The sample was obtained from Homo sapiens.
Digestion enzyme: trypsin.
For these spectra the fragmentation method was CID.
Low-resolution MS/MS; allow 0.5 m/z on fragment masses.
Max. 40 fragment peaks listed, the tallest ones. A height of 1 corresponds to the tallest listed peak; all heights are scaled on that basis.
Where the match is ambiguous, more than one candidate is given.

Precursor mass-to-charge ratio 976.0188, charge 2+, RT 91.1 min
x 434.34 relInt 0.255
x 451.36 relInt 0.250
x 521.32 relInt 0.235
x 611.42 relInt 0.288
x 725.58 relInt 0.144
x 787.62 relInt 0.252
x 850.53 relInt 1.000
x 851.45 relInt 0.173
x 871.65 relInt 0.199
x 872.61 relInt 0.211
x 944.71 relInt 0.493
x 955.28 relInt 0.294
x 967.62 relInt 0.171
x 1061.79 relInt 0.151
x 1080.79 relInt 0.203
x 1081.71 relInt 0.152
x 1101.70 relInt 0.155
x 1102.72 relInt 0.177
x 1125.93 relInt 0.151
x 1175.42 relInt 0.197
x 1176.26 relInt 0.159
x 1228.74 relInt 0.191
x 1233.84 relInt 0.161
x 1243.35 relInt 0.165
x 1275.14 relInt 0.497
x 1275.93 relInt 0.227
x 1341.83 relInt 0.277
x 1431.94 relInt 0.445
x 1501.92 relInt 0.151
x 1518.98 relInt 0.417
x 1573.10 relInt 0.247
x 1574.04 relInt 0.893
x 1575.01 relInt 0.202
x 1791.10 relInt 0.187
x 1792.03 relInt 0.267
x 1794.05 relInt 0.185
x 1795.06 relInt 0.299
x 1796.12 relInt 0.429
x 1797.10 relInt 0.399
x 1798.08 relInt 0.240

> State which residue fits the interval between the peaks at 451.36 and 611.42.
The two peaks differ by 160.06; this matches cysteine (C) with carbamidomethylation, residue mass 160.03.

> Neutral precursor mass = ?
Neutral mass: 1950.023 Da; formula: (m/z − 1.00728) × 2.

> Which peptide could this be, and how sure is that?
1) (tmtpro)-ESPTMTEFLC(cam)K(tmtpro): 0.99

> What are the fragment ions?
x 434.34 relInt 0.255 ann b1
x 451.36 relInt 0.250 ann y1
x 521.32 relInt 0.235 ann b2
x 611.42 relInt 0.288 ann y2
x 725.58 relInt 0.144 ann ?
x 787.62 relInt 0.252 ann ?
x 850.53 relInt 1.000 ann b5
x 851.45 relInt 0.173 ann b5 13C
x 871.65 relInt 0.199 ann y4
x 872.61 relInt 0.211 ann ?
x 944.71 relInt 0.493 ann ?
x 955.28 relInt 0.294 ann ?
x 967.62 relInt 0.171 ann ?
x 1061.79 relInt 0.151 ann ?
x 1080.79 relInt 0.203 ann ?
x 1081.71 relInt 0.152 ann ?
x 1101.70 relInt 0.155 ann y6
x 1102.72 relInt 0.177 ann ?
x 1125.93 relInt 0.151 ann ?
x 1175.42 relInt 0.197 ann ?
x 1176.26 relInt 0.159 ann ?
x 1228.74 relInt 0.191 ann ?
x 1233.84 relInt 0.161 ann ?
x 1243.35 relInt 0.165 ann ?
x 1275.14 relInt 0.497 ann ?
x 1275.93 relInt 0.227 ann ?
x 1341.83 relInt 0.277 ann ?
x 1431.94 relInt 0.445 ann ?
x 1501.92 relInt 0.151 ann ?
x 1518.98 relInt 0.417 ann ?
x 1573.10 relInt 0.247 ann ?
x 1574.04 relInt 0.893 ann ?
x 1575.01 relInt 0.202 ann ?
x 1791.10 relInt 0.187 ann ?
x 1792.03 relInt 0.267 ann ?
x 1794.05 relInt 0.185 ann ?
x 1795.06 relInt 0.299 ann ?
x 1796.12 relInt 0.429 ann ?
x 1797.10 relInt 0.399 ann ?
x 1798.08 relInt 0.240 ann ?

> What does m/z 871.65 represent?
m/z 871.65 is y4: the last 4 residues (FLCK), charge 1+.

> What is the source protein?
1-acyl-sn-glycerol-3-phosphate acyltransferase epsilon (AGPAT5, Q9NUQ2), residues 243 to 253.

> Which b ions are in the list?
b1, b2 and b5.